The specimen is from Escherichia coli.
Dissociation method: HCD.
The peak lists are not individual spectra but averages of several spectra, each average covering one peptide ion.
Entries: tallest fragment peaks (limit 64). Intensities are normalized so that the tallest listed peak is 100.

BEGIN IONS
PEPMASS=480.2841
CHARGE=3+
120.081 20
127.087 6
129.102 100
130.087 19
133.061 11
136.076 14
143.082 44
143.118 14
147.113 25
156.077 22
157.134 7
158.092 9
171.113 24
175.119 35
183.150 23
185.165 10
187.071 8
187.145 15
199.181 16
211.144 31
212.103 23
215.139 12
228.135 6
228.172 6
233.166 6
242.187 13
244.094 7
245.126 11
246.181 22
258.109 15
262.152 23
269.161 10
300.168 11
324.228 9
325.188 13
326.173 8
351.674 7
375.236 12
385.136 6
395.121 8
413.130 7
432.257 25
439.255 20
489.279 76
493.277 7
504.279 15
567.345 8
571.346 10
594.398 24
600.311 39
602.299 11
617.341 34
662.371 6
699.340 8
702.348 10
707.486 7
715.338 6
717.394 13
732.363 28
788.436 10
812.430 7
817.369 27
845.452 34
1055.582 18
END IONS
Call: AALKPLIDQGGLSR - 99%
Modifications: none; Calculated monoisotopic mass: 1437.8304 Da; Matched intensity: 52%; Bond coverage: 10 of 13; Protein match: USG-1 protein (usg, P08390); Position in protein: 139-152; Taxon: Escherichia coli; Order not fixed by the main ion series: L3-K4, P5-L6
Fragment matches: 175.12 is y1 +R; 262.15 is y2 +S; 375.24 is y3 +L; 432.26 is y4 +G; 489.28 is y5 +G; 617.34 is y6 +Q; 732.36 is y7 +D; 845.45 is y8 +I; 1055.58 is y10 +PL; 143.08 is b2 +AA; 594.40 is b6; 707.49 is b7 +I; 158.09 is y1-NH3; 245.13 is y2-NH3; 600.31 is y6-NH3; 300.17 is y6-H2O++; 715.34 is y7-NH3; 228.17 is a3; 143.12 is int(GL-CO); 171.11 is int(GL); 183.15 is int(PL-CO); 211.14 is int(PL); 228.14 is int(GGL); 242.19 is int(LK); 244.09 is int(DQ); 324.23 is int(PLI); 439.26 is int(PLID)